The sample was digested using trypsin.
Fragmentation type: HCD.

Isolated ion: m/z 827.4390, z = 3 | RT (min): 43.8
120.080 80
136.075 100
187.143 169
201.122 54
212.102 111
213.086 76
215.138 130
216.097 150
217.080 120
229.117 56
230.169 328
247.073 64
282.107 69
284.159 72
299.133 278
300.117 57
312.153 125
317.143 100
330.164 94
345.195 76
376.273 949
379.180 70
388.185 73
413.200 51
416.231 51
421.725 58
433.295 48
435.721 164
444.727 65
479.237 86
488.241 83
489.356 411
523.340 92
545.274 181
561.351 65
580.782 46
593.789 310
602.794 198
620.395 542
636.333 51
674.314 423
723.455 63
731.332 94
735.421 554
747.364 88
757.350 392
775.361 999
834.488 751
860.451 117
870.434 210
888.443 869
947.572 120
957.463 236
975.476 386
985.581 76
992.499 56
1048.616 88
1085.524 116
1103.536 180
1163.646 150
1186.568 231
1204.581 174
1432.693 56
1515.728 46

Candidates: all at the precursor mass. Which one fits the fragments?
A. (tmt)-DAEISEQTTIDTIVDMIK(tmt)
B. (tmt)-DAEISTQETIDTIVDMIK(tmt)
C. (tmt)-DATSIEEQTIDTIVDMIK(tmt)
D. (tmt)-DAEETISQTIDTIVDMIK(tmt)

Candidate D. Count of matched b and y ions: 14 for A, 14 for B, 14 for C and 18 for D.

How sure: confident, 99%
Fragment matches: 376.273 -> y1, 489.356 -> y2, 620.395 -> y3, 735.421 -> y4, 834.488 -> y5, 947.572 -> y6, 1048.616 -> y7, 1163.646 -> y8, 345.195 -> b1, 416.231 -> b2, 545.274 -> b3, 674.314 -> b4, 775.361 -> b5, 888.443 -> b6, 975.476 -> b7, 1103.536 -> b8, 1204.581 -> b9, 1432.693 -> b11, 757.350 -> b5-H2O, 870.434 -> b6-H2O, 957.463 -> b7-H2O, 1085.524 -> b8-H2O, 1186.568 -> b9-H2O, 1515.728 -> b12-H2O, 747.364 -> a5, 860.451 -> a6, 187.143 -> TI-CO internal, 201.122 -> IS internal, 215.138 -> TI internal, 216.097 -> SQ internal, 217.080 -> DT internal, 229.117 -> ID internal, 247.073 -> DM internal, 299.133 -> SQT-H2O internal, 312.153 -> TID-H2O internal, 317.143 -> SQT internal, 330.164 -> TID internal, 230.169 -> cleaved tag